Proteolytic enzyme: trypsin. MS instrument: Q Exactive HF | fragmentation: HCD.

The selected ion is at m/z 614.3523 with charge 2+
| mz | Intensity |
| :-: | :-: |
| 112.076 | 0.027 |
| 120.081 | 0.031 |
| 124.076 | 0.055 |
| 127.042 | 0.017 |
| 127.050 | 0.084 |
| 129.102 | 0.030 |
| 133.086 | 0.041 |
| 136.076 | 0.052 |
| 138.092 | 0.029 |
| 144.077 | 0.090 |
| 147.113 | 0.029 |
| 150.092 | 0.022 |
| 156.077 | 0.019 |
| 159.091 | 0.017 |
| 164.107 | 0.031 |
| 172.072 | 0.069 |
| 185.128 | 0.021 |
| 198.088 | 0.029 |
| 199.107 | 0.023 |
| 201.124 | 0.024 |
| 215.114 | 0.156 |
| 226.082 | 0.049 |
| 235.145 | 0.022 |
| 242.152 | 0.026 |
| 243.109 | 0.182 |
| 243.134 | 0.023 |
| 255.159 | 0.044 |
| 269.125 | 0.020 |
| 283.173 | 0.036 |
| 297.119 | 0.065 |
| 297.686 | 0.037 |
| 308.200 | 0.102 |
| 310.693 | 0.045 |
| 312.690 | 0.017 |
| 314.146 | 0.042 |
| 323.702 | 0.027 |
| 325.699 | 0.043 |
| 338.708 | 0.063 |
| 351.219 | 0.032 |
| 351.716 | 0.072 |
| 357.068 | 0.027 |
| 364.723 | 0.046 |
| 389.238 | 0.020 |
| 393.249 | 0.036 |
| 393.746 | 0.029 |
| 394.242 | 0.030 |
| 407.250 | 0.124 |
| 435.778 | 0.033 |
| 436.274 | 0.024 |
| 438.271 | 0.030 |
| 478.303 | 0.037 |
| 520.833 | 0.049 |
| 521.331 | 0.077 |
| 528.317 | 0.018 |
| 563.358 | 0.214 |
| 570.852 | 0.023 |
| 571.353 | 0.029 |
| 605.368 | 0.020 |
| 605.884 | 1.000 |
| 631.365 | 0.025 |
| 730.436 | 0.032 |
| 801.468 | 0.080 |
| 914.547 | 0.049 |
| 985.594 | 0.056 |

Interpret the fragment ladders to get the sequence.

Precursor: m/z 614.3523; charge: 2+; neutral mass: 1226.690 Da.

y series | from C-terminus | start H2O + H+ (19.018):
y1 147.113: +128.095 = K
y3 389.238: +242.125 = tentatively E + L/I, or K + N, order unknown
y5 631.365: +242.127 = tentatively E + L/I, or K + N, order unknown
y6 730.436: +99.071 = V
y7 801.468: +71.032 = A
y8 914.547: +113.079 = L/I
y9 985.594: +71.047 = A
From the last y ion up to MH+: 242.10 = tentatively N + Q, order unknown

The b-ion series, read from the N-terminus, with a start of 1.007 (one proton):
b1 172.072: +171.065 = N with the terminal +57.02
b2 243.109: +71.037 = A
b3 314.146: +71.037 = A

These singly charged ions give only part of the sequence: [Carbamidomethyl]-NAALAV<gap 242.127><gap 242.125>K. Any L could be I.

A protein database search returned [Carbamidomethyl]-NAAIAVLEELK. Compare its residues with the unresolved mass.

Gap 242.127 -> LE (242.127)
Gap 242.125 -> EL (242.127)
Peptide mass: 1226.687 Da (calculated).

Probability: 0.85
Fragment ions:
m/z 129.102: y1-H2O
m/z 144.077: a1
m/z 147.113: y1
m/z 172.072: b1
m/z 215.114: a2
m/z 226.082: b2-NH3
m/z 243.109: b2
m/z 297.119: b3-NH3
m/z 314.146: b3
m/z 389.238: y3
m/z 631.365: y5
m/z 730.436: y6
m/z 801.468: y7
m/z 914.547: y8
m/z 985.594: y9